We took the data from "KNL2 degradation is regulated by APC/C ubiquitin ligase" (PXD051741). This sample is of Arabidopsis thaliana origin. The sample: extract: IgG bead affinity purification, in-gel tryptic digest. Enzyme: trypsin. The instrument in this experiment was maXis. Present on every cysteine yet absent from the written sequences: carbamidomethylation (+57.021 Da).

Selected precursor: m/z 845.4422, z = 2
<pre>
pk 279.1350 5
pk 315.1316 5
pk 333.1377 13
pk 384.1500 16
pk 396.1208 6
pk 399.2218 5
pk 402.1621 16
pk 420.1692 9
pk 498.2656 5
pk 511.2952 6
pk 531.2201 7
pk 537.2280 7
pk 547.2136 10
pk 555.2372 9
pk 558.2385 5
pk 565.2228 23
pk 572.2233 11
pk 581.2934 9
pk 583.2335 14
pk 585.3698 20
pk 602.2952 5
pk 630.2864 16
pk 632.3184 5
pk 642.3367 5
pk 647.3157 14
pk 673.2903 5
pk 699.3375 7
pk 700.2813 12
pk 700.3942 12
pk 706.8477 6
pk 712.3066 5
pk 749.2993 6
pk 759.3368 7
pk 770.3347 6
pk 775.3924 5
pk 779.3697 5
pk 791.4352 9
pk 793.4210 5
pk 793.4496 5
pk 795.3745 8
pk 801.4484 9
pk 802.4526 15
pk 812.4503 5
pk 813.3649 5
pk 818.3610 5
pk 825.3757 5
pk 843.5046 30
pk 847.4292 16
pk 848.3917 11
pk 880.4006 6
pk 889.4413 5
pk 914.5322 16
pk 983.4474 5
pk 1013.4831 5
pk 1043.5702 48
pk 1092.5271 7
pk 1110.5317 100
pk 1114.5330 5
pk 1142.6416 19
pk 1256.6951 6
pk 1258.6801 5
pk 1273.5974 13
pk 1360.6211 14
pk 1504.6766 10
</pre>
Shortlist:
- SFAQNVELTDPILSR - 99%
Molecular formula: C74H120N20O25
Precursor error: -2.1 ppm
Explained intensity: 26%
Bond coverage: 7 of 14
Neutral mass: 1688.870 Da
Residues the ladder does not order: S1-Q4, P11-R15
Ions assigned:
531.2201 → b5-NH3
585.3698 → y5
630.2864 → b6-NH3
647.3157 → b6
700.3942 → y6
759.3368 → b7-NH3
793.4210 → y14-NH3++
801.4484 → y7
889.4413 → b8
914.5322 → y8
1043.5702 → y9
1142.6416 → y10
1256.6951 → y11